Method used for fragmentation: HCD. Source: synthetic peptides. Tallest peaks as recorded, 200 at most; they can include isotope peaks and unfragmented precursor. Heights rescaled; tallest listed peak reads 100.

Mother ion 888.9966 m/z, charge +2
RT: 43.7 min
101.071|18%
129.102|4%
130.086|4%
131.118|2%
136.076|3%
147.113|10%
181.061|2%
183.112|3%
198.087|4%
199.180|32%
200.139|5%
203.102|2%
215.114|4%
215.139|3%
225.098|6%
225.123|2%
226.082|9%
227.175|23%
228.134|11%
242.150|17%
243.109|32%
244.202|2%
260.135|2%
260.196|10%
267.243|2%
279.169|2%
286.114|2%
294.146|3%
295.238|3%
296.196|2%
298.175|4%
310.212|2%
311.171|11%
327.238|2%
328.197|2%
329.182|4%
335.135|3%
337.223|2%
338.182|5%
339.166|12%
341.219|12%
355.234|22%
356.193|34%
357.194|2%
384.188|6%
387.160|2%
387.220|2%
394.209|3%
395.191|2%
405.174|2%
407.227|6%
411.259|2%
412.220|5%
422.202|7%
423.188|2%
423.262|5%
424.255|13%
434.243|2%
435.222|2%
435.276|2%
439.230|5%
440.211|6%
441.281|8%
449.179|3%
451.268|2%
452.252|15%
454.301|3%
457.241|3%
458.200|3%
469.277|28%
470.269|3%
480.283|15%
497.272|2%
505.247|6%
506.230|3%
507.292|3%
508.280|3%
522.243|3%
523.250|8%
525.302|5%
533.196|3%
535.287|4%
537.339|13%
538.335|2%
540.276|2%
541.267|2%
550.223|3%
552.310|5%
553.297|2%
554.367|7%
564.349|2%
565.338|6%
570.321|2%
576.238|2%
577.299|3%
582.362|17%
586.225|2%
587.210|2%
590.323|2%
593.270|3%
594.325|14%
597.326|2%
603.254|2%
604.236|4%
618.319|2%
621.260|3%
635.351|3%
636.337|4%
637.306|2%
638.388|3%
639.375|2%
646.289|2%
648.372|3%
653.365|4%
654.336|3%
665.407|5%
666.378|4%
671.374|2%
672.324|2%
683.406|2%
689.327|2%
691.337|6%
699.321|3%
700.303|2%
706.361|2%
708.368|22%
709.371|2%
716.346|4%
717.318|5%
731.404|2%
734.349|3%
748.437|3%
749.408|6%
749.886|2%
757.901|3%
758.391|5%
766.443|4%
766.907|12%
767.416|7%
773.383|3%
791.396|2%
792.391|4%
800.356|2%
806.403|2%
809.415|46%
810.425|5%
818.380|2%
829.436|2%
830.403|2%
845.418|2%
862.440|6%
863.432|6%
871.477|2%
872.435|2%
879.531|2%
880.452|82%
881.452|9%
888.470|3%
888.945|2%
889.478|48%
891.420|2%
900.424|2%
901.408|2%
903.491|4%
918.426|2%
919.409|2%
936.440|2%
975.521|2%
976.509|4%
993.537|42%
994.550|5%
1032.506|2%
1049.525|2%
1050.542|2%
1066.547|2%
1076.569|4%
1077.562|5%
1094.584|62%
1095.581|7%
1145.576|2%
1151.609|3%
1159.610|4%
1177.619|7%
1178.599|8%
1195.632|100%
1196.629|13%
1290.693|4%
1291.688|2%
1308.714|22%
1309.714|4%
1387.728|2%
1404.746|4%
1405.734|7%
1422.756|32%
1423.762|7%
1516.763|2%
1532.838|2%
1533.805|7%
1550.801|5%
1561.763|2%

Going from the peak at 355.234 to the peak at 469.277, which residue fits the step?
The spacing comes out at 114.043. That corresponds to asparagine (N), residue mass 114.043.

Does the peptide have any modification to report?
Modifications to report: none.

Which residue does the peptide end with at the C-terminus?
Lysine, written K.

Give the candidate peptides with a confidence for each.
ILQNLTTLATNNGYIK
P(correct): 0.99

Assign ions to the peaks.
- y1, 147.113
- y2, 260.196
- y3, 423.262
- y4, 480.283
- y5, 594.325
- y6, 708.368
- y7, 809.415
- y8, 880.452
- y9, 993.537
- y9^2+, 497.272
- y10, 1094.584
- y11, 1195.632
- y12, 1308.714
- y13, 1422.756
- b2, 227.175
- b3, 355.234
- b4, 469.277
- b5, 582.362
- b6, 683.406
- y1-H2O, 129.102
- y1-NH3, 130.086
- y5-NH3, 577.299
- y6-NH3, 691.337
- y7-NH3, 792.391
- y8-H2O, 862.440
- y8-NH3, 863.432
- y9-H2O, 975.521
- y9-NH3, 976.509
- y10-H2O, 1076.569
- y10-NH3, 1077.562
- y11-H2O, 1177.619
- y11-NH3, 1178.599
- y13-H2O, 1404.746
- y13-NH3, 1405.734
- y14-H2O^2+, 766.907
- b3-H2O, 337.223
- b4-H2O, 451.268
- b4-NH3, 452.252
- b5-H2O, 564.349
- b5-NH3, 565.338
- b6-NH3, 666.378
- b7-H2O, 766.443
- b8-H2O, 879.531
- a2, 199.180
- a3, 327.238
- a4, 441.281
- a5, 554.367
- int NL-CO, 200.139
- int TT, 203.102
- int QN-CO, 215.114
- int LT, 215.139
- int NL, 228.134
- int LQ, 242.150
- int QN, 243.109
- int NNG, 286.114
- int NLT-H2O, 311.171
- int NLT, 329.182
- int NGY, 335.135
- int LQN, 356.193
- int TNNG, 387.160
- int NNGY, 449.179
- int QNLT, 457.241
- imm. Q, 101.071
- imm. Y, 136.076
- int LQN M+1, 357.194
- y6 M+1, 709.371
- y14-H2O^2+ M+1, 767.416
- y7 M+1, 810.425
- y8 M+1, 881.452
- y10 M+1, 1095.581
- y11 M+1, 1196.629
- y12 M+1, 1309.714
- y13 M+1, 1423.762

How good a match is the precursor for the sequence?
The expected m/z is 888.9964, making the error +0.3 ppm.